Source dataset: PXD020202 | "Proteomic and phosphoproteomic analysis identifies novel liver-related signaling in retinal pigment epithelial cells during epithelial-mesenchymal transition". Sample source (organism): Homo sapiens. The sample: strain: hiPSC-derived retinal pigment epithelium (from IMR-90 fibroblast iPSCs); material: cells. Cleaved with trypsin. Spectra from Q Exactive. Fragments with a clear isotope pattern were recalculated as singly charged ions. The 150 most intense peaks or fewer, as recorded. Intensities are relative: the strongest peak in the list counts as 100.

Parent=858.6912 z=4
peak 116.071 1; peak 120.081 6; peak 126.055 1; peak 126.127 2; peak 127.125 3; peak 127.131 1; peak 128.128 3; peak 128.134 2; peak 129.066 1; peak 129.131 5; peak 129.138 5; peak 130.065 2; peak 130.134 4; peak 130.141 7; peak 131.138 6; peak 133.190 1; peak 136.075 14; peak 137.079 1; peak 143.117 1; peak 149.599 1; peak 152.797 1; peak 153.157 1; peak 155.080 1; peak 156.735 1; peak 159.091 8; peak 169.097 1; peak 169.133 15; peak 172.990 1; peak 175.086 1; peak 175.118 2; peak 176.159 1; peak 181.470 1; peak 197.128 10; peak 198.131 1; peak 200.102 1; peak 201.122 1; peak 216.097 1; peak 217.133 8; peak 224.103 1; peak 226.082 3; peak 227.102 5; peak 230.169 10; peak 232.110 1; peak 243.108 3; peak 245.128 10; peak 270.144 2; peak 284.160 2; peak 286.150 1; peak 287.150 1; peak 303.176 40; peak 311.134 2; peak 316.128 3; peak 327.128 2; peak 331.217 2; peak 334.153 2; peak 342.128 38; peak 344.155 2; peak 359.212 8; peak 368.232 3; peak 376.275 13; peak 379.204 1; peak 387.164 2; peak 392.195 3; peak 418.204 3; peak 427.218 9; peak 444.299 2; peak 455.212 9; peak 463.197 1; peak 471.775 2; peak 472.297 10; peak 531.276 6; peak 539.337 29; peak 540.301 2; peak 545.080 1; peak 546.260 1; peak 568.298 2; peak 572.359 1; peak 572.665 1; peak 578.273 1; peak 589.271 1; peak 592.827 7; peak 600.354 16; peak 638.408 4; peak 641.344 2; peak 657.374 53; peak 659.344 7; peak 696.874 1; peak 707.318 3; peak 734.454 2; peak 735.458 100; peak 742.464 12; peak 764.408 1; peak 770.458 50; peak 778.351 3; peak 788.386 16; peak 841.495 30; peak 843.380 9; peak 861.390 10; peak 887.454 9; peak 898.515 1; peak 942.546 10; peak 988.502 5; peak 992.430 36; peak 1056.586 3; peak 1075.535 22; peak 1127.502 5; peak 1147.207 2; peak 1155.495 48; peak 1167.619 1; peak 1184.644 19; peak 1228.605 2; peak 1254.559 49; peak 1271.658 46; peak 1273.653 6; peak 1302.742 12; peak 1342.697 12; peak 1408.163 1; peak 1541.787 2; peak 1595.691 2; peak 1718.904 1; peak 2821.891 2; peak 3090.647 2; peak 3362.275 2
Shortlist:
1. [+229.1629]-ELQGLATNQPFFWEAQAPVSTVEQLDQR - almost certain, 99%
Elemental formula: C151[13C]4H236N39[15N]O48
Precursor mass error: -0.1 ppm
Protein match: Probable ATP-dependent RNA helicase DDX49 (DDX49, Q9Y6V7)
Organism: Homo sapiens
Observed mass: 3430.736 Da
Residues whose order the peaks leave open: P10-E14, A15-Q16, P18-V19, Q24-L25
Fragment assignments: y1 at 175.12, y2 at 303.18, y3 at 418.20, y5 at 659.34, y6 at 788.39, y7 at 887.45, y8 at 988.50, y9 at 1075.54, y11 at 1271.66, y12 at 1342.70, y14 at 1541.79, b1 at 359.21, b2 at 472.30, b3 at 600.35, b4 at 657.37, b5 at 770.46, b6 at 841.50, b7 at 942.55, b8 at 1056.59, b9 at 1184.64, y2-NH3 at 286.15, b9-NH3 at 1167.62, a1 at 331.22, a2 at 444.30, a3 at 572.36, a5 at 742.46, internal AP at 169.10, internal PV-CO at 169.13, internal PV at 197.13, internal AQ at 200.10, internal TV at 201.12, internal TN at 216.10, internal PF-CO at 217.13, internal NQ at 243.11, internal PF at 245.13, internal PVS at 284.16, internal WE at 316.13, internal FW at 334.15, internal TNQ at 344.16, internal WEA at 387.16, internal PFF at 392.20, internal FWE at 463.20, internal PFFW at 578.27, internal PFFWE at 707.32, internal PFFWEA at 778.35, imm F at 120.08, imm W at 159.09, cleaved tag at 230.17, tag reporter at 126.13, tag reporter at 127.13, tag reporter at 127.13, tag reporter at 128.13, tag reporter at 128.13, tag reporter at 129.13, tag reporter at 129.14, tag reporter at 130.13, tag reporter at 130.14, tag reporter at 131.14, internal PV isotope at 198.13